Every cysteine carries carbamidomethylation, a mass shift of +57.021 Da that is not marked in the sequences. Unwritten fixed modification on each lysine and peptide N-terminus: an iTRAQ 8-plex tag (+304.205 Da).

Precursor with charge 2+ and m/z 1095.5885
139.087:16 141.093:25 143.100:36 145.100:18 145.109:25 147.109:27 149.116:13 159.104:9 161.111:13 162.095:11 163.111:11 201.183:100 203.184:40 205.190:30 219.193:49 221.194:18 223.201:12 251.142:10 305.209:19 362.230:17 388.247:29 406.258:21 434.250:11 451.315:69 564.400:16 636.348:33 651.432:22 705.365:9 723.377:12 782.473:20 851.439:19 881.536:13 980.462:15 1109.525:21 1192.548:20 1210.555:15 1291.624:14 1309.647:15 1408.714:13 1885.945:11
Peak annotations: 451.32 [y1], 564.40 [y2], 651.43 [y3], 782.47 [y4], 881.54 [y5], 406.26 [b1], 636.35 [b3], 723.38 [b4], 851.44 [b5], 1109.53 [b7], 1210.56 [b8], 1309.65 [b9], 1408.71 [b10], 705.37 [b4-H2O], 1192.55 [b8-H2O], 1291.62 [b9-H2O], 305.21 [tag ion]
Match: TTESQEETVVMSLK
Confidence in the match: very strong
PTMs: only the fixed ones; Precursor mass error: -3.9 ppm; Backbone bonds with an ion: 11 of 13; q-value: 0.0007; Source protein: Caldesmon (CALD1, Q05682); Taxon: Homo sapiens; Precursor neutral mass: 2189.162 Da; Residues the ladder does not order: T2-E3

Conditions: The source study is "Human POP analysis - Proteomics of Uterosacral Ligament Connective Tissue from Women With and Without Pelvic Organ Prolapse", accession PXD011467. The sample analysed here came from Homo sapiens. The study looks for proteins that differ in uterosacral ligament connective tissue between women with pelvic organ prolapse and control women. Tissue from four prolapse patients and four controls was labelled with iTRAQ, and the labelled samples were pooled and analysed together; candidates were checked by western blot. The proteins underwent trypsin digestion. The instrument was Q Exactive.